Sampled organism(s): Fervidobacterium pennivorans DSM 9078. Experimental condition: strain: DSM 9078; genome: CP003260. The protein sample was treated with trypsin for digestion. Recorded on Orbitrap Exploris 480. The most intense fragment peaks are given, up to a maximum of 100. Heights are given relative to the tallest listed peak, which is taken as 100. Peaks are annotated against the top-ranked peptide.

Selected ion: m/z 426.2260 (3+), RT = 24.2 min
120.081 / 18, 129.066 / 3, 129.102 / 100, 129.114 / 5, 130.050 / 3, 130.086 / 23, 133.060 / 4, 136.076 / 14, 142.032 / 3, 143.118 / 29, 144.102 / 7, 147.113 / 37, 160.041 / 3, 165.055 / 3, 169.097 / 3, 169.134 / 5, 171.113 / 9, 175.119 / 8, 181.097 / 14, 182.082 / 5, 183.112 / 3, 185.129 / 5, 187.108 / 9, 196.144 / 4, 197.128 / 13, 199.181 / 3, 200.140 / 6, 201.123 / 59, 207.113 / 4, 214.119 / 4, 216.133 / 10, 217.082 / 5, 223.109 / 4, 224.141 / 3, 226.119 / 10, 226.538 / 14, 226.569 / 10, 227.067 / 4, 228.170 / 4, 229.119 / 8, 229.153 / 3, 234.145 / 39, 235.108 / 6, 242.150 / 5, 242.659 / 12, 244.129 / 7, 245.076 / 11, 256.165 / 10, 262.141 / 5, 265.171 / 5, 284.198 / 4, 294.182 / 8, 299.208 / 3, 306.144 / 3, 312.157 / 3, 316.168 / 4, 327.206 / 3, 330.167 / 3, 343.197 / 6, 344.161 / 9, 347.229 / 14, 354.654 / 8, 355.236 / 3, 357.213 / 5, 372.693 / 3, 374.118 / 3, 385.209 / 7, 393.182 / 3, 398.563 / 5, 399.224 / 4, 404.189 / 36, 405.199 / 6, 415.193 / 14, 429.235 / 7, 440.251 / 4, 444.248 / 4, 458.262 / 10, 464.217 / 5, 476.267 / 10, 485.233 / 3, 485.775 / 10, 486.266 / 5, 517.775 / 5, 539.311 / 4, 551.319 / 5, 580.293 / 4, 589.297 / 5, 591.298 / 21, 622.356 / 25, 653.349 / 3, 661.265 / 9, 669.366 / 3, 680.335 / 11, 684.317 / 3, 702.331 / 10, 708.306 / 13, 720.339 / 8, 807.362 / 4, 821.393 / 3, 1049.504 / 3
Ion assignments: {"y1-H2O": 129.102, "y1-NH3": 130.086, "y1": 147.113, "y2-H2O": 216.133, "b2": 228.170, "y2": 234.145, "int(DLT-H2O)": 312.157, "int(DLT)": 330.167, "b3": 343.197, "y3": 347.229, "int(KDL)": 357.213, "int(EDE)": 374.118, "y4-H2O": 458.262, "y4": 476.267, "b5-H2O": 539.311, "y10-H2O++": 580.293, "y10++": 589.297, "y5": 591.298, "y6-H2O": 702.331, "y6": 720.339, "y7": 821.393, "y9": 1049.504}
Sequence: VKDLTEDEISK (confidence 99%)
Modifications: none | Taxon: Fervidobacterium pennivorans | Measured neutral mass: 1275.656 Da | Residues the ladder does not order: none